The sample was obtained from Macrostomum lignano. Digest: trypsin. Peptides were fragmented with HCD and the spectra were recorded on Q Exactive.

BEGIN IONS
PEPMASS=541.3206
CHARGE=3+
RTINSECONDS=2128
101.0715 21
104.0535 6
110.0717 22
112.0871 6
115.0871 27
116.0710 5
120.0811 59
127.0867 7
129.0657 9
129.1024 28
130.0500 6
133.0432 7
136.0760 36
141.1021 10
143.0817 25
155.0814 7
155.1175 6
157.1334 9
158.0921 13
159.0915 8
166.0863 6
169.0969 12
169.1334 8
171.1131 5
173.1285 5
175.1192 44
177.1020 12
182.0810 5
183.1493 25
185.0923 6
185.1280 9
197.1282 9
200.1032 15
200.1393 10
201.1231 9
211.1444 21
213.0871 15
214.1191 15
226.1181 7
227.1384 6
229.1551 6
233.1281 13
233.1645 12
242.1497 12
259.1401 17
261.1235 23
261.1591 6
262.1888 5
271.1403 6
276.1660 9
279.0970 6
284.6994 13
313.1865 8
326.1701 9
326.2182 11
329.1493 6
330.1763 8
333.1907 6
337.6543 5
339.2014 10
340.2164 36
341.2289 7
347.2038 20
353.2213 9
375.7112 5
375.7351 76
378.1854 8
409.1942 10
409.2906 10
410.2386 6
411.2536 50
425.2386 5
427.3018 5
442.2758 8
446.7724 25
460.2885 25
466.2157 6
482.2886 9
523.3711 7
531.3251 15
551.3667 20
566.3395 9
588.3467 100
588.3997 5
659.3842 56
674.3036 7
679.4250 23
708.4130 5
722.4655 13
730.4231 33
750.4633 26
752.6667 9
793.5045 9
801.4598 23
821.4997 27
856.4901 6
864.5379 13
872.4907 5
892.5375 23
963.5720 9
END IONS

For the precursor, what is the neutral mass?
1620.940 Da, where the mass equals 3 times (m/z − 1.00728).

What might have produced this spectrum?
LARPLQAAAAAGALATR
Estimated confidence: 0.99

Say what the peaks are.
y6 588.3467, b7^2+ 375.7351, y7 659.3842, b8^2+ 411.2536, y1 175.1192, b6^2+ 340.2164, y8 730.4231, b8 821.4997, internal AA-28 115.0871, b7 750.4633, b9^2+ 446.7724, y4 460.2885, internal AA 143.0817, internal PL-28 183.1493, b6 679.4250, y9 801.4598, b9 892.5375, internal PL 211.1444, imm(Q) 101.0715, y3 347.2038, b5 551.3667, y2-17 259.1401, y5 531.3251, internal AAA 214.1191, internal QA 200.1032, y1-17 158.0921, a9 864.5379, a7 722.4655, internal LQ 242.1497, internal PLQ 339.2014, a2 157.1334, internal AG 129.0657, y2 276.1660, b10^2+ 482.2886, a8 793.5045, b10 963.5720, b2 185.1280, y3-17 330.1763, internal LQA 313.1865, y4-18 442.2758, b3 341.2289, a5 523.3711, internal QAA 271.1403, internal PLQA 410.2386, imm(R-17) 112.0871, y10 872.4907